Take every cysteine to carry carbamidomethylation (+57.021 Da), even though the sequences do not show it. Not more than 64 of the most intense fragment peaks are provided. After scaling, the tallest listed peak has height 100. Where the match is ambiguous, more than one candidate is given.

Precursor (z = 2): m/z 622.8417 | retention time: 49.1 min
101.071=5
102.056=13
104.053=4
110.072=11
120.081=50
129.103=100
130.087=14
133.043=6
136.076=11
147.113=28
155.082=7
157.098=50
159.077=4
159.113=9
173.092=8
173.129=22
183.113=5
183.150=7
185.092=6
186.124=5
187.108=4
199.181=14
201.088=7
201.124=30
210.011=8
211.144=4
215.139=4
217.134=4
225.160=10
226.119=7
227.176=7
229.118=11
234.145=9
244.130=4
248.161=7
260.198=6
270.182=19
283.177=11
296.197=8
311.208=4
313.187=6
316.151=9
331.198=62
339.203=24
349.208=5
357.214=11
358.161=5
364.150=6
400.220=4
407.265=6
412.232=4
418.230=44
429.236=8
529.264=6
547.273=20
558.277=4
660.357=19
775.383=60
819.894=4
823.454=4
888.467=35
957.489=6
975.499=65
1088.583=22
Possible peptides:
1. GVLSIDIESPSK: 0.99
Modified residues: none
Theoretical neutral mass: 1243.6660 Da
Explained intensity: 73%
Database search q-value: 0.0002
Interpreted peaks:
147.113 → y(1) +K
234.145 → y(2) +S
331.198 → y(3) +P
418.230 → y(4) +S
547.273 → y(5) +E
660.357 → y(6) +I
775.383 → y(7) +D
888.467 → y(8) +I
975.499 → y(9) +S
1088.583 → y(10) +L
157.098 → b(2) +GV
270.182 → b(3) +L
357.214 → b(4) +S
130.087 → y(1)-NH3
313.187 → y(3)-H2O
400.220 → y(4)-H2O
529.264 → y(5)-H2O
957.489 → y(9)-H2O
339.203 → b(4)-H2O
129.103 → a(2)
173.129 → LS-CO internal
183.113 → LS-H2O internal
185.092 → SP internal
201.124 → LS internal
229.118 → ID internal
316.151 → SID internal
358.161 → DIE internal
429.236 → LSID internal
102.056 → immonium E

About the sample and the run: Sample source (organism): Actinia fragacea. Enzyme used for proteolysis: trypsin. Mass spectrometer: Q Exactive HF. Fragmentation method: HCD.